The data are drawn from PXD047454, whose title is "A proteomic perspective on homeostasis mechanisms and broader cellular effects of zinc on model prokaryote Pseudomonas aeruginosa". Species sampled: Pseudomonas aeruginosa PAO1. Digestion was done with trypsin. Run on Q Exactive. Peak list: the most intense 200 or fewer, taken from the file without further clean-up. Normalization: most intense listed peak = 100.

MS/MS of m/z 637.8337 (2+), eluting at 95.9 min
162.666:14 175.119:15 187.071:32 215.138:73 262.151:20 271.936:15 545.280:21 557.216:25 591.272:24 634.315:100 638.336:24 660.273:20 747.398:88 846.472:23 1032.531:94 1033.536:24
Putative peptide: EIGEVLGVSESR - near certain
PTMs: none
Calculated monoisotopic mass: 1273.6514 Da
Precursor error: +1.1 ppm
Intensity explained: 77%
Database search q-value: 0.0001
From protein: RNA polymerase sigma factor FliA (fliA, P29248)
Species: Pseudomonas aeruginosa
Observed mass: 1273.653 Da
Residues whose order the peaks leave open: E1-I2, G3-E4, G7-E10
Labelled peaks:
mz,ion
634.315,y_6
1032.531,y_10
747.398,y_7
215.138,a_2
187.071,int. GE
1033.536,y_10 isotope
846.472,y_8
262.151,y_2
175.119,y_1